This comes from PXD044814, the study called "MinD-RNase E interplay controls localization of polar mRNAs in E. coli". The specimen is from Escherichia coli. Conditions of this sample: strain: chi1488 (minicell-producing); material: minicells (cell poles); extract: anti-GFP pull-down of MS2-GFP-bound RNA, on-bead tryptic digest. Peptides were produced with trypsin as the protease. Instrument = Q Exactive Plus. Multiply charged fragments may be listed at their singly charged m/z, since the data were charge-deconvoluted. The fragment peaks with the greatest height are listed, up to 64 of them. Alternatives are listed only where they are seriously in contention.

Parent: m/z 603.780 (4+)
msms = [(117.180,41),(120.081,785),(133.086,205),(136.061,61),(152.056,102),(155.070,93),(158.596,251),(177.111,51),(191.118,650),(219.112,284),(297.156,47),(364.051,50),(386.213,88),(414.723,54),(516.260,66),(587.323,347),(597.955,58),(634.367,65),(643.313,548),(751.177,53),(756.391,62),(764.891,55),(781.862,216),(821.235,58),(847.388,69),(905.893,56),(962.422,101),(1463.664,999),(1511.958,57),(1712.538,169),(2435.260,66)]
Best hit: AFASLNDMVSWC(+57.02)HHLPGEQGR - 0.90
Modifications: carbamidomethylation on C12 | Chemical formula: C104H154N32O31S2 | Calculated mass: 2411.0899 Da | Bond coverage: 7 of 20 | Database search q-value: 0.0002 | Taxon: Escherichia coli | Precursor neutral mass: 2411.091 Da
Ion assignments:
- 120.08: immonium F
- 191.12: a2
- 219.11: b2
- 643.31: y6
- 756.39: y7
- 781.86: y13^2
- 847.39: y14^2
- 962.42: b17^2
- 1463.66: y12